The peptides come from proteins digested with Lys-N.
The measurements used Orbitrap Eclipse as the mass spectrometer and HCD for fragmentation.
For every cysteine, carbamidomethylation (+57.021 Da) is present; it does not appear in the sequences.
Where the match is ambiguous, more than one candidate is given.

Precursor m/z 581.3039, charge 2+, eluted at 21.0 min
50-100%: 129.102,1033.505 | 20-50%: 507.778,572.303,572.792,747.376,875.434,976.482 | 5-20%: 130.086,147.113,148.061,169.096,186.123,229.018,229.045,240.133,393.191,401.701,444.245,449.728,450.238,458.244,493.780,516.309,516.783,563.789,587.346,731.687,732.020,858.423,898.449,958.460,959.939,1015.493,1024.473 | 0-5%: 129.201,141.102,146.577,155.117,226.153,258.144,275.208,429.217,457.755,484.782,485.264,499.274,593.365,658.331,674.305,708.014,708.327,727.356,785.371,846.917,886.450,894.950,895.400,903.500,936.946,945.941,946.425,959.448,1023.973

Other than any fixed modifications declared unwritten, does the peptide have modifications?
No, none to report.

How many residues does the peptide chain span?
Residues: 10.

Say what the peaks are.
  148.061 y1
  516.309 y4
  587.346 y5
  747.376 y6
  875.434 y7
  976.482 y8
  1033.505 y9
  186.123 b2
  401.701 b7++
  458.244 b8++
  507.778 b9++
  429.217 y7-H2O++
  958.460 y8-H2O
  959.448 y8-NH3
  1015.493 y9-H2O
  169.096 b2-NH3
  785.371 b7-NH3
  393.191 b7-NH3++
  898.449 b8-NH3
  449.728 b8-NH3++
  572.303 p-H2O++
  572.792 p-NH3++

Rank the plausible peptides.
KGTQCARIVE
Assignment confidence: near certain
Runners-up: none found

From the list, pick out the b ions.
b2, b7, b8 and b9.

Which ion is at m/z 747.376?
The signal at m/z 747.376 corresponds to y6, namely the last 6 residues (CARIVE), charge 1+.

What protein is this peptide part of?
UMP-CMP kinase (CMPK1, P30085), residues 16 to 25.